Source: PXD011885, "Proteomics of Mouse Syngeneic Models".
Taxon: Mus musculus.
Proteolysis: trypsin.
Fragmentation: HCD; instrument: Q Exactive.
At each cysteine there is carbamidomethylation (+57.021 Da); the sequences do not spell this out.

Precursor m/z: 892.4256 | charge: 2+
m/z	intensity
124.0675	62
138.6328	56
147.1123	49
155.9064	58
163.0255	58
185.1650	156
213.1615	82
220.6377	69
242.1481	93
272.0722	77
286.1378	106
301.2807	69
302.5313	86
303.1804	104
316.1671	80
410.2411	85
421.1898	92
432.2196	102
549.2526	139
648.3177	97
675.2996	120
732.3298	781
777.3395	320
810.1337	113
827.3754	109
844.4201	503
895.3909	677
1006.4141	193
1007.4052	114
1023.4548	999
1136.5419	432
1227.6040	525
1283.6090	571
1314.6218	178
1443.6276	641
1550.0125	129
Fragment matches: 303.1804 is y2 | 432.2196 is y3 | 675.2996 is y5 | 732.3298 is y6 | 895.3909 is y7 | 1023.4548 is y8 | 1136.5419 is y9 | 1283.6090 is y10 | 1443.6276 is y11 | 213.1615 is b2 | 648.3177 is b5 | 1006.4141 is y8-NH3 | 777.3395 is y12-H2O(2+) | 185.1650 is a2 | 421.1898 is int CFI | 549.2526 is int IQCF
Call: VIQCFIQYGNEEQR
Reliability: 0.99
Precursor mass error: +0.4 ppm
Explained intensity: 68%
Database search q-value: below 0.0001
Taxon: Mus musculus